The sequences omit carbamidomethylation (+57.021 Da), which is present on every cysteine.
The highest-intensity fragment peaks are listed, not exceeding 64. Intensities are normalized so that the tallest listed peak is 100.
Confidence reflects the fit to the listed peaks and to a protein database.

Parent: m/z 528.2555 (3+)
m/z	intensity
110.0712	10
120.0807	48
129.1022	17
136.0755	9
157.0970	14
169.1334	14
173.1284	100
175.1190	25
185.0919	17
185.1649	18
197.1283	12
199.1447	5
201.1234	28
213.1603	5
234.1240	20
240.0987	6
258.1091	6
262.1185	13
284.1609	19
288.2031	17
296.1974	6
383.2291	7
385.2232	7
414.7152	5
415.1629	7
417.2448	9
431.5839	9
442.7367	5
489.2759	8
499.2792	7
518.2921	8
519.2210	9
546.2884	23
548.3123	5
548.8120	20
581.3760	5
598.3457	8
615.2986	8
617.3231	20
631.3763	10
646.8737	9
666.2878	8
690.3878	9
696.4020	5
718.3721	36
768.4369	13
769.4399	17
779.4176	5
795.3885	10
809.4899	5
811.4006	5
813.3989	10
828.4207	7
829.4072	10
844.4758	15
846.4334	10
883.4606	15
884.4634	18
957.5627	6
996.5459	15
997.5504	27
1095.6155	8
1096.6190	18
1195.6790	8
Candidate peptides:
1. NFEQFAQTAEEIR 99%
Modified residues: none; Molecular formula: C69H103N19O24; Calculated monoisotopic mass: 1581.7423 Da; Bonds covered: 10 of 12; Neutral mass: 1581.745 Da
Ions assigned:
120.0807 imm(F)
175.1190 y1
234.1240 a2
262.1185 b2
288.2031 y2
414.7152 y7-18^2
417.2448 y3
519.2210 b4
546.2884 y4
617.3231 y5
666.2878 b5
718.3721 y6
828.4207 y7-18
829.4072 y7-17
846.4334 y7

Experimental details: Proteins were cut into peptides with trypsin. Instrument and fragmentation method: Orbitrap Exploris 480, HCD.